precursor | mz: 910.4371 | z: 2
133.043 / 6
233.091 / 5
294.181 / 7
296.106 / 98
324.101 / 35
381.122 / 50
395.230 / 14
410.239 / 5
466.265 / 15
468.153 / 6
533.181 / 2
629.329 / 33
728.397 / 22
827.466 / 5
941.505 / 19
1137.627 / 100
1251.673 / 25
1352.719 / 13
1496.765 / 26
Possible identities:
1. C(+57.02)YGSTNPVNVVYATFK [0.99]
Modifications: carbamidomethylation on C1; Elemental formula: C82H122N20O25S; Mass error: -0.8 ppm; Matched intensity: 98%; Cleavages seen: 12 of 15; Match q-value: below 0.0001; From protein: Small ribosomal subunit protein uS5 (rpsE, Q88QL8); Location: 128-143; Species: Pseudomonas putida; Precursor neutral mass: 1818.860 Da
Matched peaks: 133.043 (a1), 294.181 (y2), 296.106 (a2), 324.101 (b2), 381.122 (b3), 395.230 (y3), 410.239 (int. PVNV), 466.265 (y4), 468.153 (b4), 629.329 (y5), 728.397 (y6), 827.466 (y7), 941.505 (y8), 1137.627 (y10), 1251.673 (y11), 1352.719 (y12), 1496.765 (y14)

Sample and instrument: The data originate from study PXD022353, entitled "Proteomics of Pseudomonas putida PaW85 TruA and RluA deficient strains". The material is from Pseudomonas putida KT2440. Sample conditions: strain: PaW85 (KT2440 isogenic); material: whole cells; genotype: truA deletion; medium: M9 glucose + casamino acids; time: mid-log phase. The proteins were cleaved with trypsin. Data were collected on LTQ Orbitrap XL.